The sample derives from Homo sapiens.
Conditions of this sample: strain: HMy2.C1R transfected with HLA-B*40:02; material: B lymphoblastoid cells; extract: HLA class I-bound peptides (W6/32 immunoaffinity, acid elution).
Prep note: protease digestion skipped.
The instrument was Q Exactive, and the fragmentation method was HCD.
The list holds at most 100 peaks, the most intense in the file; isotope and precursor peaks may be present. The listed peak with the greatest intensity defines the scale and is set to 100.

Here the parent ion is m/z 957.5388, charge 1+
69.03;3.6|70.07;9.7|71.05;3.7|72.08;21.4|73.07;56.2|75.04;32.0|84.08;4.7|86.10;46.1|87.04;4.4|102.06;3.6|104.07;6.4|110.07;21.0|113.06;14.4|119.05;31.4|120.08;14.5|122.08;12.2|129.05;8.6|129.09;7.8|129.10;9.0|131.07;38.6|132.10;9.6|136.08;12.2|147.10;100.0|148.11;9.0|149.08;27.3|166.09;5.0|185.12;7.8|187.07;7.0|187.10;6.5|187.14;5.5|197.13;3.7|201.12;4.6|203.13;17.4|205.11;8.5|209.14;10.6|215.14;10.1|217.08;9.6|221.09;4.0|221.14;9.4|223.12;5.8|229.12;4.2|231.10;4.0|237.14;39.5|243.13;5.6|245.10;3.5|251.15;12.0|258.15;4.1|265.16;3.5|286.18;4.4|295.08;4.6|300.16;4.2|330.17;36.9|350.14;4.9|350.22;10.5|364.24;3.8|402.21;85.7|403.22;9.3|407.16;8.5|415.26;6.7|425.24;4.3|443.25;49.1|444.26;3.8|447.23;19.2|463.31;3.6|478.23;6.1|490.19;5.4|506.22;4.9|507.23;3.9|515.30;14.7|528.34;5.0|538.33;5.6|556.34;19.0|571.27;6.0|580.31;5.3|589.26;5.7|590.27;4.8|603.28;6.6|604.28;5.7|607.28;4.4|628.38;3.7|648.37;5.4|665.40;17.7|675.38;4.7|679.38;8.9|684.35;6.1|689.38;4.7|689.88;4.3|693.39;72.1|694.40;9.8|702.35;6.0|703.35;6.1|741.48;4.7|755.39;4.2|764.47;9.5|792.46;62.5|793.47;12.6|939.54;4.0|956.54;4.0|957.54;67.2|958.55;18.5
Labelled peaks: y1 at 166.09; y2 at 265.16; y3 at 402.21; y4 at 515.30; y5 at 628.38; b2 at 217.08; b3 at 330.17; b4 at 443.25; b5 at 556.34; b6 at 693.39; b7 at 792.46; b4-18 at 425.24; b5-18 at 538.33; b6-18 at 675.38; a4 at 415.26; a5 at 528.34; a6 at 665.40; a7 at 764.47; p-18 at 939.54; p at 957.54; int. IHV at 350.22; int. LIH at 364.24; int. LIHV at 463.31; V immonium at 72.08; L/I immonium at 86.10; E immonium at 102.06; H immonium at 110.07; F immonium at 120.08; y3 13C at 403.22; b4 13C at 444.26; b6 13C at 694.40; b7 13C at 793.47; p 13C at 958.55
Call: SELLIHVF, probability 99%
Mods: none
Formula: C46H72N10O12
Theoretical neutral mass: 956.5331 Da
Explained intensity: 48%
Bonds covered: 6 of 7
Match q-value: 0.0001
From protein: Protein kinase C iota type (PRKCI, P41743)
Organism: Homo sapiens
Neutral mass: 956.532 Da
Residues whose order the peaks leave open: S1-E2